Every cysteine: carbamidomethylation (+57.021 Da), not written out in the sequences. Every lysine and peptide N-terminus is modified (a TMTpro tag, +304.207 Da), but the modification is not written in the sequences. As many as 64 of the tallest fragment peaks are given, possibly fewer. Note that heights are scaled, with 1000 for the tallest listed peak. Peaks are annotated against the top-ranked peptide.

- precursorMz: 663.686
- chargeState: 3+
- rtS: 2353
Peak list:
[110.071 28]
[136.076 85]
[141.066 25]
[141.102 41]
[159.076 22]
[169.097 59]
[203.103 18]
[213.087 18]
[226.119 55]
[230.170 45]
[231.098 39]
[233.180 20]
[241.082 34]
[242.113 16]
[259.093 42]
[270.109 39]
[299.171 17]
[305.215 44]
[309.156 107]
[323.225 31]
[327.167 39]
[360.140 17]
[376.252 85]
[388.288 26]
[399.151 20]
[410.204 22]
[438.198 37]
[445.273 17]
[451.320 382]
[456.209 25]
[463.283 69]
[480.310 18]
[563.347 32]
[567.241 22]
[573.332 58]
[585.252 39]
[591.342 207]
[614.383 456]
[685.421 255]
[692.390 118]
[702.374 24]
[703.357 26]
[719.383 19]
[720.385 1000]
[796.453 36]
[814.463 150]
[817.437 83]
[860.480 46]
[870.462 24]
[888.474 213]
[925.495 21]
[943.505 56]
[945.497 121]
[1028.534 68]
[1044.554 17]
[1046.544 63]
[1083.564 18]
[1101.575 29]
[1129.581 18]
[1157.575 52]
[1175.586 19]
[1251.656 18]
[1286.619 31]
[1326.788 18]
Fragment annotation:
ion	m/z
y1 +K	451.320
y2 +Y	614.383
y3 +A	685.421
y4 +E	814.463
y5 +E	943.505
y6 +T	1044.554
y7 +G	1101.575
b1 +A	376.252
b2 +S	463.283
b3 +Q	591.342
b4 +E	720.385
b5 +P	817.437
b6 +A	888.474
b7 +G	945.497
b8 +T	1046.544
b9 +E	1175.586
y4-H2O	796.453
y5-H2O	925.495
y7-H2O	1083.564
y9-H2O	1251.656
b2-H2O	445.273
b3-H2O	573.332
b4-H2O	702.374
b4-NH3	703.357
b6-H2O	870.462
b8-H2O	1028.534
b9-H2O	1157.575
b10-H2O	1286.619
a3	563.347
a4	692.390
a6	860.480
internal GT-H2O	141.066
internal PA-CO	141.102
internal GT	159.076
internal PA	169.097
internal TE-CO	203.103
internal TE-H2O	213.087
internal PAG	226.119
internal TE	231.098
internal EE-H2O	241.082
internal EE	259.093
internal PAGT	327.167
internal TEE	360.140
internal PAGTE	456.209
internal PAGTEE	585.252
imm. Y	136.076
cleaved tag	305.215
What it could be: {"ASQEPAGTEEAYK": 0.99}
Molecular formula: C74[13C]14H139N17[15N]4O30; Explained intensity: 90%; Precursor neutral mass: 1988.036 Da

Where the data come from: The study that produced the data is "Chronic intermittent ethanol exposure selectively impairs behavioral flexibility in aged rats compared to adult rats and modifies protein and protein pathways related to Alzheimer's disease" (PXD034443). The sample comes from Rattus norvegicus. Conditions of this sample: material: hippocampus; time: young adult (8 weeks old at start); tmt mix: ethanol gavage and water gavage rats; fraction: 13. Enzymatic digestion was performed using trypsin. Measurements were performed with Q Exactive HF as the instrument.